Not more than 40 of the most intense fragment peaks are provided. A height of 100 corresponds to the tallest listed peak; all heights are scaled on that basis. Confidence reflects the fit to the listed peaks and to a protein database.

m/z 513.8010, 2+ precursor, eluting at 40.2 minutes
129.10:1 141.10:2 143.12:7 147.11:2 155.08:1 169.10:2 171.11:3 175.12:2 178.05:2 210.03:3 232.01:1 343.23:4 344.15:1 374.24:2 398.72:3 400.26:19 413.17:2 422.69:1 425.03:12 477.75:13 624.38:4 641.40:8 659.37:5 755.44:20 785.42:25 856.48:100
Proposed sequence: AVTNQIGPVK, probability 99%
Mods: none
Formula: C45H79N13O14
Monoisotopic mass: 1025.5869 Da
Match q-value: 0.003
Protein: Nidogen-2 (NID2, Q14112)
Protein's organism: Homo sapiens
Peptide ends: one end was not made by the enzyme
Order taken from the database: A1-V2, Q5-I6, P8-V9
Interpreted peaks:
- y7, 755.44
- y4, 400.26
- y6, 641.40
- a2, 143.12
- y3, 343.23
- y6-NH3, 624.38
- b2, 171.11
- y1, 147.11
- int GP, 155.08
- int TNQ, 344.15
- y1-H2O, 129.10

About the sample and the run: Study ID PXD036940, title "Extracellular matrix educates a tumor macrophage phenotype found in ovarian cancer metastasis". Material from Homo sapiens was analysed. The sample: clinical group: ovarian cancer metastasis; extract: ECM enrichment, urea solubilization, trypsin digest. Peptides were generated by digestion with trypsin. Data acquired on Q Exactive.